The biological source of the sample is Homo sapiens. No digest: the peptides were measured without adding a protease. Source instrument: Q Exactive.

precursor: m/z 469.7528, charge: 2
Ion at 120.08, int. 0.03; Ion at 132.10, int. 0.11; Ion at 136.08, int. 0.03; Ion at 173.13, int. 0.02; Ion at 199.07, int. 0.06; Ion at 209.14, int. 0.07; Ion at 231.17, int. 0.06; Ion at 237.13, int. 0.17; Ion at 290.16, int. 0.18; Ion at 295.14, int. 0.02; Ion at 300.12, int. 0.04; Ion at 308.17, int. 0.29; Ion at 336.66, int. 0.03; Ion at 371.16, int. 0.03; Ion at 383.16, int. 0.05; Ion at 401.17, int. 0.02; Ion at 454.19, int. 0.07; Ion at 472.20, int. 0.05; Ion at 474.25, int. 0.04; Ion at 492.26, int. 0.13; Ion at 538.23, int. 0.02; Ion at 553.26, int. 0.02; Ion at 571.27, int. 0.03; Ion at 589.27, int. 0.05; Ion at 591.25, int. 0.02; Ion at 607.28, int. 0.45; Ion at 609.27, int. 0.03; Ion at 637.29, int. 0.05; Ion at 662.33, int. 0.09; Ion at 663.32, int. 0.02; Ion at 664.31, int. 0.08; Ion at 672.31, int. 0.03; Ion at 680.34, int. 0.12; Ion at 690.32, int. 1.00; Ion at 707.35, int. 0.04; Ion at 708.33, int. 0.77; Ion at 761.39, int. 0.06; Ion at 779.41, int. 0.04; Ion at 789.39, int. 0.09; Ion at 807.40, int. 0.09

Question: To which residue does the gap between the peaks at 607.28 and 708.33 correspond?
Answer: The peaks are 101.05 apart, matching threonine (T) with residue mass 101.05.

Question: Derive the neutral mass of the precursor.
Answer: 937.491 Da, from (m/z − 1.00728) × 2.

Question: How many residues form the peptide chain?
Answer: Residue count: 9.

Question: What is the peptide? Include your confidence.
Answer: HVAPSDTVL
Posterior probability: 99%

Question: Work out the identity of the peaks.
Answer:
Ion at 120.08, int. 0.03 ?; Ion at 132.10, int. 0.11 y1+; Ion at 136.08, int. 0.03 ?; Ion at 173.13, int. 0.02 ?; Ion at 199.07, int. 0.06 ?; Ion at 209.14, int. 0.07 a2+; Ion at 231.17, int. 0.06 y2+; Ion at 237.13, int. 0.17 b2+; Ion at 290.16, int. 0.18 b3-H2O+; Ion at 295.14, int. 0.02 b6-H2O++; Ion at 300.12, int. 0.04 int(PSD); Ion at 308.17, int. 0.29 b3+; Ion at 336.66, int. 0.03 ?; Ion at 371.16, int. 0.03 int(APSD); Ion at 383.16, int. 0.05 ?; Ion at 401.17, int. 0.02 int(PSDT); Ion at 454.19, int. 0.07 ?; Ion at 472.20, int. 0.05 ?; Ion at 474.25, int. 0.04 b5-H2O+; Ion at 492.26, int. 0.13 b5+; Ion at 538.23, int. 0.02 ?; Ion at 553.26, int. 0.02 ?; Ion at 571.27, int. 0.03 ?; Ion at 589.27, int. 0.05 b6-H2O+; Ion at 591.25, int. 0.02 ?; Ion at 607.28, int. 0.45 b6+; Ion at 609.27, int. 0.03 ?; Ion at 637.29, int. 0.05 ?; Ion at 662.33, int. 0.09 ?; Ion at 663.32, int. 0.02 ?; Ion at 664.31, int. 0.08 ?; Ion at 672.31, int. 0.03 ?; Ion at 680.34, int. 0.12 a7+; Ion at 690.32, int. 1.00 b7-H2O+; Ion at 707.35, int. 0.04 ?; Ion at 708.33, int. 0.77 b7+; Ion at 761.39, int. 0.06 ?; Ion at 779.41, int. 0.04 a8+; Ion at 789.39, int. 0.09 b8-H2O+; Ion at 807.40, int. 0.09 b8+

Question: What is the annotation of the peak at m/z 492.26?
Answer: The peak at m/z 492.26 is b5+: the first 5 residues (HVAPS), charge 1+.

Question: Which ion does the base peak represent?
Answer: Ion: b7-H2O+. m/z: 690.32. Corresponds to the first 7 residues (HVAPSDT), charge 1+ after loss of water.

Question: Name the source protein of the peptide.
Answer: RNA polymerase-associated protein CTR9 homolog (CTR9, Q6PD62), residues 745 to 753.